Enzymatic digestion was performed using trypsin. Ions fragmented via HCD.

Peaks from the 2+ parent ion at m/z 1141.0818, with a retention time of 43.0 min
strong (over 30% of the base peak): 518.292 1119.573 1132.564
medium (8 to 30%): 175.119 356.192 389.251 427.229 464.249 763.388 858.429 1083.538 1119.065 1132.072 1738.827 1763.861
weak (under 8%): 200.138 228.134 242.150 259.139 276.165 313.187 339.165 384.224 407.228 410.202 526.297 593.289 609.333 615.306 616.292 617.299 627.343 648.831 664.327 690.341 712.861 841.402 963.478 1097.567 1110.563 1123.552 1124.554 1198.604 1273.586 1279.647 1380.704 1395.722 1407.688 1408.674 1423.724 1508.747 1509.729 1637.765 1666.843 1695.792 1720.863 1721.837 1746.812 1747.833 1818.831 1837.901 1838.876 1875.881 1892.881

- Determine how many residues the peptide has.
  It has 22 residues.

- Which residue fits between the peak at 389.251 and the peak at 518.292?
  The spacing comes out at 129.041. That corresponds to glutamate (E), residue mass 129.043.

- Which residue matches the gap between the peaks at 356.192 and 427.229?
  The residue mass of alanine (A) is 71.037, which matches the gap of 71.037.

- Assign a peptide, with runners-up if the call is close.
  (carb)-ALQAVTETQRGPGAPAGDELTR
Probability correct: 0.99

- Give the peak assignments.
  y1	175.119
y2	276.165
y3	389.251
y4	518.292
y6	690.341
y8	858.429
y11	1083.538
y13++	648.831
y14++	712.861
y15++	763.388
y19++	963.478
b2	228.134
b3	356.192
b4	427.229
b5	526.297
b6	627.343
b11	1198.604
b14	1423.724
b18	1763.861
y2-NH3	259.139
y5-H2O	615.306
y5-NH3	616.292
y8-NH3	841.402
y14-NH3	1407.688
y15-NH3	1508.747
y17-NH3	1738.827
y18-NH3	1837.901
b3-NH3	339.165
b4-NH3	410.202
b6-H2O	609.333
b19-NH3	1875.881
a2	200.138
a14	1395.722
prec-H2O++	1132.072
prec-NH3++	1132.564
internal-LQ	242.150
internal-LQA	313.187

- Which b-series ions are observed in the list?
  b2, b3, b4, b5, b6, b11, b14 and b18.

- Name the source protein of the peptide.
  EMILIN-3 (EMILIN3, Q9NT22), residues 401 to 422.

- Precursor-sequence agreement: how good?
  The mass error is +1.4 ppm, as the calculated m/z is 1141.0802.

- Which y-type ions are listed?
  y1, y2, y3, y4, y6, y8, y11, y13, y14, y15 and y19.